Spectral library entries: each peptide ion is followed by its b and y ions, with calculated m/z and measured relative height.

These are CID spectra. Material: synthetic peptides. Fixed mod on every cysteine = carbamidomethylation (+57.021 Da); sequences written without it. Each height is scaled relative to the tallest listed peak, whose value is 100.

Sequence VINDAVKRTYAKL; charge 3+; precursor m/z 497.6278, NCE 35
166.1206 1 y3++
213.1598 7 b2
260.1969 2 y2
298.1761 1 y5++
327.2027 1 b3
331.2340 1 y3
376.2267 2 y6++
440.2742 3 y7++
442.2296 2 b4
448.7693 2 b8++
489.8084 3 y8++
494.2973 1 y4
513.2667 1 b5
525.3269 8 y9++
582.8404 7 y10++
595.3450 1 y5
612.3351 1 b6
639.8619 100 y11++
680.3908 32 b12++
696.4039 17 y12++
740.4301 1 b7
751.4461 1 y6
879.5411 1 y7
896.5312 1 b8
978.6095 1 y8
997.5789 1 b9
1049.6466 1 y9
1231.6793 1 b11

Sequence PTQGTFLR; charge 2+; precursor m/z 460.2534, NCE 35
175.1190 9 y1
199.1077 28 b2
288.2030 4 y2
327.1663 12 b3
361.2032 8 y6++
384.1878 5 b4
411.7271 12 y7++
435.2714 6 y3
485.2354 3 b5
536.3191 9 y4
593.3406 74 y5
632.3038 2 b6
721.3992 100 y6
745.3879 3 b7
822.4468 27 y7

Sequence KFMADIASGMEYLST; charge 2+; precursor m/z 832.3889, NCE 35
276.1707 1 b2
320.1816 4 y3
389.2018 2 b7++
407.2112 4 b3
461.2286 2 b9++
478.2483 7 b4
483.2449 6 y4
591.2701 7 b11++
593.2752 16 b5
612.2875 10 y5
672.8018 43 b12++
706.3593 63 b6
729.3438 96 b13++
743.3280 6 y6
772.8598 100 b14++
777.3964 54 b7
800.3495 43 y7
864.4284 31 b8
887.3815 26 y8
921.4499 10 b9
958.4186 32 y9
1052.4904 30 b10
1071.5027 12 y10
1181.5330 37 b11
1186.5297 5 y11
1257.5668 4 y12
1344.5963 44 b12
1388.6072 2 y13
1457.6803 48 b13
1535.6757 1 y14
1544.7124 1 b14

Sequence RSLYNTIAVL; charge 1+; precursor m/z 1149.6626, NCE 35
357.2245 2 b3
415.2915 1 y4
516.3392 2 y5
520.2878 9 b4
630.3821 1 y6
634.3307 16 b5
735.3784 16 b6
793.4454 1 y7
848.4625 14 b7
906.5295 1 y8
919.4996 44 b8
993.5615 1 y9
1018.5680 100 b9

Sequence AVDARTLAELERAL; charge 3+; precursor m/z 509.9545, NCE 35
171.1128 4 b2
203.1390 1 y2
257.1426 1 b5++
286.1397 1 b3
301.1870 4 y5++
357.1768 1 b4
359.2401 3 y3
364.2085 3 b7++
365.7083 2 y6++
399.7271 5 b8++
401.2269 4 y7++
457.7689 1 y8++
464.2484 8 b9++
488.2827 17 y4
513.2780 1 b5
520.7904 6 b10++
585.3117 3 b11++
586.3433 1 y10++
601.3668 11 y5
614.3256 1 b6
621.8619 5 y11++
663.3622 4 b12++
679.3754 100 y12++
698.8808 8 b13++
727.4097 4 b7
730.4094 6 y6
798.4468 4 b8
801.4465 5 y7
914.5306 1 y8
927.4894 4 b9
1015.5782 1 y9
1040.5735 1 b10

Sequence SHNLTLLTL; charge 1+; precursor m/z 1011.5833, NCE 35
339.1411 2 b3
346.2336 1 y3
452.2252 6 b4
459.3177 1 y4
553.2729 7 b5
560.3654 1 y5
666.3569 32 b6
673.4495 1 y6
779.4410 100 b7
787.4924 1 y7
880.4887 68 b8
924.5513 1 y8

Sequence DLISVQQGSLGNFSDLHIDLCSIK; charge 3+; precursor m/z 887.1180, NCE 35
260.1969 1 y2
342.2024 4 b3
347.2289 1 y3
368.1889 1 y6++
424.7310 1 y7++
429.2344 3 b4
493.2604 1 y8++
507.2596 1 y4
528.3028 4 b5
549.8024 2 y9++
607.3159 3 y10++
620.3436 4 y5
650.8319 4 y11++
656.3614 4 b6
735.3705 3 y6
781.3876 12 y13++
784.4199 8 b7
809.8983 36 y14++
841.4414 6 b8
866.4404 19 y15++
906.4498 2 b17++
909.9564 8 y16++
928.4734 1 b9
938.4671 60 y17++
962.9918 1 b18++
985.5135 3 y8
1002.4964 34 y18++
1020.5052 2 b19++
1041.5575 3 b10
1066.5256 75 y19++
1098.5790 4 b11
1098.5975 4 y9
1116.0599 21 y20++
1157.0626 1 b21++
1159.5759 100 y21++
1212.6219 1 b12
1213.6245 1 y10
1216.1179 6 y22++
1300.6566 1 y11
1359.6903 1 b13
1446.7223 1 b14
1447.7250 1 y12
1561.7493 1 b15
1561.7679 1 y13
1618.7894 1 y14
1731.8734 1 y15

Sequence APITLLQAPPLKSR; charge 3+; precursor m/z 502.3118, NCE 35
169.0972 7 b2
175.1190 1 y1
195.6266 1 y3++
252.1686 1 y4++
262.1510 1 y2
282.1812 7 b3
300.6950 2 y5++
349.2214 54 y6++
383.2289 4 b4
384.7400 10 y7++
390.2459 1 y3
448.7693 10 y8++
496.3130 12 b5
561.8533 32 y10++
600.3828 7 y5
609.3970 4 b6
612.3771 100 y11++
622.3923 1 b12++
665.9083 1 b13++
668.9192 99 y12++
697.4355 15 y6
717.4456 8 y13++
737.4556 5 b7
768.4727 6 y7
808.4927 12 b8
896.5312 1 y8
905.5455 1 b9
1002.5983 1 b10
1009.6153 1 y9
1115.6823 1 b11
1122.6993 1 y10

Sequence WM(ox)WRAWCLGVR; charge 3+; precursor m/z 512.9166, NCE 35
166.1080 1 y3++
175.1190 4 y1
222.6501 2 y4++
274.1874 2 y2
302.6654 7 y5++
331.2088 21 y3
334.1220 10 b2
338.6548 3 b4++
374.1734 2 b5++
395.7051 4 y6++
431.2236 3 y7++
444.2929 39 y4
467.2130 17 b6++
509.2742 1 y8++
520.2013 1 b3
547.2284 8 b7++
602.3138 100 y9++
603.7704 24 b8++
604.3235 28 y5
632.2811 4 b9++
675.8315 36 y10++
676.3024 36 b4
681.8154 3 b10++
747.3395 3 b5
790.4028 3 y6
861.4399 3 y7
933.4188 1 b6
1093.4495 1 b7
1263.5551 1 b9